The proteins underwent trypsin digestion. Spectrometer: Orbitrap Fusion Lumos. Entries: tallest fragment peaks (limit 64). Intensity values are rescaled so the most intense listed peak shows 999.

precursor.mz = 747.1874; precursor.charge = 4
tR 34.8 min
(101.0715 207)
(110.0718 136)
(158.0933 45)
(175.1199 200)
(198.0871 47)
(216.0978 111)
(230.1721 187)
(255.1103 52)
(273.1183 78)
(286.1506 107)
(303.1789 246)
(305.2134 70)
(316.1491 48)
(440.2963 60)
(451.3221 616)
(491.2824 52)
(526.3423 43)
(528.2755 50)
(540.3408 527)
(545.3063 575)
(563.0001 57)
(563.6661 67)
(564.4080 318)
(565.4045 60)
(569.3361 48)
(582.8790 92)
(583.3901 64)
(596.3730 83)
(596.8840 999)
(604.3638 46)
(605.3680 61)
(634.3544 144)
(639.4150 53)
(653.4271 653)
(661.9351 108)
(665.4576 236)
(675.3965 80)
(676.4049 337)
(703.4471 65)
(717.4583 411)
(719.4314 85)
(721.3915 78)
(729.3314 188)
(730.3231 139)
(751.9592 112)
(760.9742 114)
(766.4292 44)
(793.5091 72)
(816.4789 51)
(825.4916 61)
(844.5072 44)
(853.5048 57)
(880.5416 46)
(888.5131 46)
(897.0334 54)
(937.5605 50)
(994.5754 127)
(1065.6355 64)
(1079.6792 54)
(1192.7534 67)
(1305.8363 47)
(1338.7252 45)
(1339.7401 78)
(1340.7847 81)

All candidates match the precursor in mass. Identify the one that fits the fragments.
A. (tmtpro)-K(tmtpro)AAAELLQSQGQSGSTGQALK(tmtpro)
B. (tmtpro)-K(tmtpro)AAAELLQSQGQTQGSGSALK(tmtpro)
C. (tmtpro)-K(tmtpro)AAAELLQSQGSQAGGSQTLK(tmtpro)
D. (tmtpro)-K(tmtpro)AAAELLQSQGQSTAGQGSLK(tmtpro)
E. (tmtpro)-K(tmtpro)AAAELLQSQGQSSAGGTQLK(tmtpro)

C.

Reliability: 99%
Ions assigned: b_6²⁺ (596.8840), b_7²⁺ (653.4271), y_1 (451.3221), b_5²⁺ (540.3408), b_8²⁺ (717.4583), y_2 (564.4080), y_3 (665.4576), Imm-Q (101.0715), y_7 (994.5754), b_9²⁺ (760.9742), b_9-H2O²⁺ (751.9592), internal QS (216.0978), internal SQG (273.1183), y_4 (793.5091), whole tag (305.2134), b_6 (1192.7534), y_8 (1065.6355), b_3²⁺ (440.2963), b_11²⁺ (853.5048), b_12²⁺ (897.0334), b_5 (1079.6792), internal SQG-H2O (255.1103), b_10-NH3²⁺ (816.4789), y_6 (937.5605), b_7 (1305.8363), internal QS-H2O (198.0871), b_12-NH3²⁺ (888.5131), y_5 (880.5416), b_11-H2O²⁺ (844.5072)